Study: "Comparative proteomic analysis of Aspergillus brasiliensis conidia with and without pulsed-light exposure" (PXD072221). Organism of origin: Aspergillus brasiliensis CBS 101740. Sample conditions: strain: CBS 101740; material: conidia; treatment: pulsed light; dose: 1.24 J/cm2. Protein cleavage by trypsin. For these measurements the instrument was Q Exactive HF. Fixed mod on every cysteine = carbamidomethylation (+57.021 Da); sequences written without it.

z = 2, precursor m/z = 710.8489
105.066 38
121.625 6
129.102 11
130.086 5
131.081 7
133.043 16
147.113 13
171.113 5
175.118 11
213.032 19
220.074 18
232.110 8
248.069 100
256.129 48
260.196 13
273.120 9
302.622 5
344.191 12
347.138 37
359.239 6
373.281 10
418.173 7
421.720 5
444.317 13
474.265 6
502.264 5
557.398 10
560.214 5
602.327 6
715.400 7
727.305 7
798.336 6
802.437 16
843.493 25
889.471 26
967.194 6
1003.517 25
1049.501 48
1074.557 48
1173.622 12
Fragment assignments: 1049.501 = y9, 347.138 = VCS internal, 889.471 = y8, 802.437 = y7, 133.043 = immonium C(cam), 175.118 = y1, 273.120 = b4, 131.081 = a2, 715.400 = y6, 602.327 = y5, 474.265 = y4, 359.239 = y3
Putative IDs: {"ASGGVCSSLQDLAR": 0.99}
Modifications: only the fixed ones; Chemical formula: C56H97N19O22S; Cleavages seen: 9 of 13; From protein: Beta-lactamase-related domain-containing protein (ASPBRDRAFT_49174, A0A1L9U3N7); Position in protein: 249-262; Observed mass: 1419.683 Da; Order not fixed by the main ion series: A1-G4, L12-A13